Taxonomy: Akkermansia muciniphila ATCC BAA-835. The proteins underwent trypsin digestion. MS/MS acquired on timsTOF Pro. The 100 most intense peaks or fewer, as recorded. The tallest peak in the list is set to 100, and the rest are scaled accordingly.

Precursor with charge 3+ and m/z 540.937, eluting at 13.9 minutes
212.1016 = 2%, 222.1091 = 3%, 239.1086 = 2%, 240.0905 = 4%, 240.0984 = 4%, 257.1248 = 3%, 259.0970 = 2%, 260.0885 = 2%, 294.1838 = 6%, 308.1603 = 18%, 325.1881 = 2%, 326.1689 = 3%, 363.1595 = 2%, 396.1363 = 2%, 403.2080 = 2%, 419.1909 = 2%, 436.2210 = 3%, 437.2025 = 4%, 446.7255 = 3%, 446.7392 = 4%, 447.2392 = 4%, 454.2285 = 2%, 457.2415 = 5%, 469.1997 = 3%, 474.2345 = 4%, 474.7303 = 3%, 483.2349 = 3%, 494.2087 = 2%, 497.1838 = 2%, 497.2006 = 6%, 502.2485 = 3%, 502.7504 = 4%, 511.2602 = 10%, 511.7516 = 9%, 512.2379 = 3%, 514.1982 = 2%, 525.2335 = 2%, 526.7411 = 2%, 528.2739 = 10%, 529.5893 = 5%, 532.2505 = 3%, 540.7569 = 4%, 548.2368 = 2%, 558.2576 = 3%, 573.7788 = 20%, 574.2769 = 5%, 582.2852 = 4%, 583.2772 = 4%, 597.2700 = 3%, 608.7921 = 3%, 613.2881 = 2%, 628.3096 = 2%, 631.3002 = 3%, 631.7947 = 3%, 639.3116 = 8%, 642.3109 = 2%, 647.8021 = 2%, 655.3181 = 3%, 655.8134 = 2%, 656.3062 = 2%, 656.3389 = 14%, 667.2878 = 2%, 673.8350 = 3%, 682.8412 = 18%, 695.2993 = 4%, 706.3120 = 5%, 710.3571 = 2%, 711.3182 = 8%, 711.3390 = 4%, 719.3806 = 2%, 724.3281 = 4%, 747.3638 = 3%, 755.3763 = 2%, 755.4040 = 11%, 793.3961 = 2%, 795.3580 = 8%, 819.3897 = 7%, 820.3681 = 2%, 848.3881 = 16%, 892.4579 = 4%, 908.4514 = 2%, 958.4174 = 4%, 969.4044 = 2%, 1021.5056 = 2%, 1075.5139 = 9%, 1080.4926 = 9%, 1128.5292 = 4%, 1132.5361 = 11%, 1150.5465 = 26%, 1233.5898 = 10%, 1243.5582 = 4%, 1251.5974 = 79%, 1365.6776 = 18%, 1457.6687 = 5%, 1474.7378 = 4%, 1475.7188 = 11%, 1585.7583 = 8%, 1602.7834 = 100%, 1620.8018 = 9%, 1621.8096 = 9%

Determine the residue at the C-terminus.
K, that is, lysine.

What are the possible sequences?
QQITEEHVQAYFK (prob. 99%)

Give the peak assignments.
b2-H2O+	239.1086
b2-NH3+	240.0984
b2+	257.1248
y2+	294.1838
y7++	446.7392
y7++ isotope	447.2392
b4-NH3+	454.2285
y3+	457.2415
b8-H2O++	474.2345
b8-NH3++	474.7303
b8++	483.2349
y8-H2O++	502.2485
y8-NH3++	502.7504
y8++	511.2602
y4+	528.2739
b10-H2O++	573.7788
b10-H2O++ isotope	574.2769
b5-H2O+	582.2852
b5-NH3+	583.2772
y5-NH3+	639.3116
b11-H2O++	655.3181
y5+	656.3389
y11-H2O++	673.8350
y11++	682.8412
b6-H2O+	711.3390
y6+	755.4040
b7-H2O+	848.3881
y7+	892.4579
y8+	1021.5056
b9-H2O+	1075.5139
y9-H2O+	1132.5361
y9+	1150.5465
y10-H2O+	1233.5898
y10+	1251.5974
b12-NH3+	1457.6687
y12-H2O+	1474.7378
y12-NH3+	1475.7188
parent+	1620.8018
parent+ isotope	1621.8096

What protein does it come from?
Uncharacterized phage-associated protein-like protein (Amuc_2017, B2UP56), residues 145 to 157.

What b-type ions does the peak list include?
b2 and b8.

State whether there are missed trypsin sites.
Zero missed sites.